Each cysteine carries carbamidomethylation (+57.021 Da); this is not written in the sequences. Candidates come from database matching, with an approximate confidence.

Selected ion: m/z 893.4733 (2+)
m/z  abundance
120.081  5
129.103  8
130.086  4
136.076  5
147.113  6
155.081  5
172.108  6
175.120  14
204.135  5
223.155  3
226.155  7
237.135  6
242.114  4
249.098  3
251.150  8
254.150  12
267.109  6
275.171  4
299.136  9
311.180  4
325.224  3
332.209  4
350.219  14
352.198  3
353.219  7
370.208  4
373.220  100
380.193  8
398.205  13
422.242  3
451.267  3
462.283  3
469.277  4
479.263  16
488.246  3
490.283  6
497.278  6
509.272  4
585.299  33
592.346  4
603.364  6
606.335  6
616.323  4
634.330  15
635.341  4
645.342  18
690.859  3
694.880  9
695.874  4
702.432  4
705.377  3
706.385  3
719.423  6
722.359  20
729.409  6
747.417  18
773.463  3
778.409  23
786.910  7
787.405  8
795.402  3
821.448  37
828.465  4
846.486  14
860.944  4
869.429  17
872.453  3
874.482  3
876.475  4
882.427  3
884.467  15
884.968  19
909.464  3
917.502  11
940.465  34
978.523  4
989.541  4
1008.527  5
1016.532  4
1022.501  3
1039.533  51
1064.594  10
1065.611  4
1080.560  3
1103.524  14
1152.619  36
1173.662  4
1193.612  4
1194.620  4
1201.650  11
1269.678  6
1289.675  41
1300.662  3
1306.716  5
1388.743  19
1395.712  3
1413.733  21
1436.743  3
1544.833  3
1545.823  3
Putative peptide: GSPGVVHLVAFHPDPTR, confident, 99%
Modifications: none; Chemical formula: C81H124N24O22; Monoisotopic mass: 1784.9322 Da; Precursor mass error: -0.1 ppm; Share of listed intensity explained: 73%
Annotated peaks: 120.081 -> imm. F | 155.081 -> int. PG | 175.120 -> y1 | 223.155 -> int. HL-CO | 237.135 -> int. VH | 242.114 -> b3 | 251.150 -> int. HL | 254.150 -> int. PGV | 299.136 -> b4 | 353.219 -> int. PGVV | 370.208 -> a5 | 373.220 -> y3 | 380.193 -> b5-H2O | 398.205 -> b5 | 469.277 -> a6 | 479.263 -> b6-H2O | 488.246 -> y4 | 497.278 -> b6 | 585.299 -> y5 | 603.364 -> int. PGVVHL | 606.335 -> a7 | 616.323 -> b7-H2O | 634.330 -> b7 | 645.342 -> y11++ | 694.880 -> y12++ | 719.423 -> a8 | 722.359 -> y6 | 729.409 -> b8-H2O | 747.417 -> b8 | 821.448 -> y15++ | 828.465 -> b9-H2O | 846.486 -> b9 | 869.429 -> y7 | 884.467 -> precursor-H2O++ | 884.968 -> precursor-NH3++ | 940.465 -> y8 | 1022.501 -> y9-NH3 | 1039.533 -> y9 | 1064.594 -> b11 | 1152.619 -> y10 | 1173.662 -> a12 | 1201.650 -> b12 | 1289.675 -> y11 | 1388.743 -> y12 | 1395.712 -> b14-H2O | 1413.733 -> b14 | 1544.833 -> y14 | 1545.823 -> y14 isotope
Looks chimeric with: IVHELNTTVPTASFAGK (2+), giving 147.113 -> y1 | 204.135 -> y2 | 275.171 -> y3 | 350.219 -> b3 | 422.242 -> y4 | 509.272 -> y5 | 592.346 -> b5 | 706.385 -> b6 | 778.409 -> y8 | 978.523 -> y10 | 1193.612 -> y12

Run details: Taxonomy: Homo sapiens. Experimental condition: run type: fraction series; strain: HEK293; material: cells; dose: 250 µg peptide; fraction: 06. Proteins were cut into peptides with trypsin. The fragments were produced by HCD.